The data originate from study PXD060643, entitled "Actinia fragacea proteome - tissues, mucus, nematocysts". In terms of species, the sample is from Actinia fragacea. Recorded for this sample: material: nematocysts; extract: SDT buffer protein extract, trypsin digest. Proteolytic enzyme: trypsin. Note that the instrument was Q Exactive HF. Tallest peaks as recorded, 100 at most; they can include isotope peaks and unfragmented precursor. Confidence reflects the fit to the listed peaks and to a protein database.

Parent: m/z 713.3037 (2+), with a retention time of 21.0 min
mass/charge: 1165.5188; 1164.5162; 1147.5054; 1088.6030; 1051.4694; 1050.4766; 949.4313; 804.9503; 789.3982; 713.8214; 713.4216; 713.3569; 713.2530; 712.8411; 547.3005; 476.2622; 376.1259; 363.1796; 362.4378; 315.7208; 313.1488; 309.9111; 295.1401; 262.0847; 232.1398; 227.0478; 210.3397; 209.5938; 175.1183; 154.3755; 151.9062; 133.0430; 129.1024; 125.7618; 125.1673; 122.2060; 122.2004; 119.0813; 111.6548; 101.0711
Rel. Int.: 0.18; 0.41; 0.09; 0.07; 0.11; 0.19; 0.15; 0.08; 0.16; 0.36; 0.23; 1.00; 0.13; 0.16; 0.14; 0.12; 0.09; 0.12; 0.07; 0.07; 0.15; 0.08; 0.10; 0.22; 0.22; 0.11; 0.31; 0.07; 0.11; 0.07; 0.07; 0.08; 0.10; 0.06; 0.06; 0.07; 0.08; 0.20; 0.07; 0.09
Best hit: TC[Carbamidomethyl]NTC[Carbamidomethyl]NQALMGR
Confidence: firm
Other contenders: none
Precursor mass error: -2.1 ppm | Explained intensity: 37% | Precursor neutral mass: 1424.593 Da | Order not fixed by the main ion series: T1-C2, N6-Q7
Ion assignments: 101.0711 is imm(Q), 133.0430 is imm(C(cam)), 175.1183 is y1, 232.1398 is y2, 262.0847 is b2, 363.1796 is y3, 376.1259 is b3, 476.2622 is y4, 547.3005 is y5, 789.3982 is y7, 949.4313 is y8, 1050.4766 is y9, 1164.5162 is y10, 1165.5188 is y10+i